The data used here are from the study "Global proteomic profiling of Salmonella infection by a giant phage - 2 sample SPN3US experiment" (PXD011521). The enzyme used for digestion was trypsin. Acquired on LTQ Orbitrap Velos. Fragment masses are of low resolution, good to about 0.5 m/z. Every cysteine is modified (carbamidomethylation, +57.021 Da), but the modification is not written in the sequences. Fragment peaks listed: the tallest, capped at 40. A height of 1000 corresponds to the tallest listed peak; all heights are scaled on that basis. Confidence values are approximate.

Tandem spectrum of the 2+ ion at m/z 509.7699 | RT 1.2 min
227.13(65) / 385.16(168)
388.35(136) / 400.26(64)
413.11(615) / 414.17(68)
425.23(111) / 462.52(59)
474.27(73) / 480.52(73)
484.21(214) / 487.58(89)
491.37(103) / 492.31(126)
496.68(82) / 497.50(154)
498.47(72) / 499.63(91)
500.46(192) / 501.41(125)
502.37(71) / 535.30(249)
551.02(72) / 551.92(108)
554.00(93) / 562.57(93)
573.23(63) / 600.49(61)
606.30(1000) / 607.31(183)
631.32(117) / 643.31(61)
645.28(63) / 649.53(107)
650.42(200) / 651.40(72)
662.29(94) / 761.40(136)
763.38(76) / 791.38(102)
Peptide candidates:
#1 (pyro)-QMAVAFAGLK | 90%
Formula: C47H75N11O12S
Monoisotopic mass: 1017.5317 Da
Share of listed intensity explained: 48%
Bonds covered: 3 of 9
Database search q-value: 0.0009
Order not shown by the fragments: Q1-V4, A7-K10
Assignments:
- 606.30: y6+
- 413.11: b4+
- 535.30: y5+
- 484.21: b5+
- 607.31: y6+ 13C
- 385.16: a4+
- 388.35: y4+
- 631.32: b6+
- 414.17: b4+ 13C